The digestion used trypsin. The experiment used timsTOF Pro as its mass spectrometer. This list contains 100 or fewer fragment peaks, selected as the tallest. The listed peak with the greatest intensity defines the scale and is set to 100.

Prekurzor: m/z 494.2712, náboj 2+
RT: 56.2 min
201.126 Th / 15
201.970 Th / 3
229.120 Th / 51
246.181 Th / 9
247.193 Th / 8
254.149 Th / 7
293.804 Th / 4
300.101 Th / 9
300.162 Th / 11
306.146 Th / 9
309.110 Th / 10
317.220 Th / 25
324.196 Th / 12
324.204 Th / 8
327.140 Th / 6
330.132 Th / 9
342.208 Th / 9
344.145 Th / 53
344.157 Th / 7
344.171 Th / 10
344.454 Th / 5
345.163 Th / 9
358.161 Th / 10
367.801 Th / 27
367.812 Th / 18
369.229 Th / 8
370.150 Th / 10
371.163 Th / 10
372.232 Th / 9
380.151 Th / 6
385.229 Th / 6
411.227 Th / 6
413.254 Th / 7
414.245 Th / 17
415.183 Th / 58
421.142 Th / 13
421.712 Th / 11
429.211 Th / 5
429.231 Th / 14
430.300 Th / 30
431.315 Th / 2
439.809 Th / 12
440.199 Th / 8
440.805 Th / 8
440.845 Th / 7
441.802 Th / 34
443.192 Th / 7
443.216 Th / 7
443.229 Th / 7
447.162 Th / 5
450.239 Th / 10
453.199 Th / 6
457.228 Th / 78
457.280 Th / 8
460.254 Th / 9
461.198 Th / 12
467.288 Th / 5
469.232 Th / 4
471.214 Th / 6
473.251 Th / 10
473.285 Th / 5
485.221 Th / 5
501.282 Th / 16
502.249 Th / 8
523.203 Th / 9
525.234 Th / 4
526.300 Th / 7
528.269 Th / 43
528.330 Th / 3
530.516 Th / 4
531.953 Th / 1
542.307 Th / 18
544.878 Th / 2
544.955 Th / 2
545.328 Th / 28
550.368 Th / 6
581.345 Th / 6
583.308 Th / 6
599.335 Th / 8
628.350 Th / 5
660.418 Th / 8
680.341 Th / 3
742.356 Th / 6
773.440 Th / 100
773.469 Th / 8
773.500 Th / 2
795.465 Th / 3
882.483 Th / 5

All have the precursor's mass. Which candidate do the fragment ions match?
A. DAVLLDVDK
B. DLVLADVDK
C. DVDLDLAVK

Chosen: C (DVDLDLAVK). Counting the matched b and y ions gives 0 for A, 1 for B and 8 for C.

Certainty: 98%
Peak labels: 246.18 = y2; 317.22 = y3; 430.30 = y4; 545.33 = y5; 773.44 = y7; 330.13 = b3; 443.22 = b4; 742.36 = b7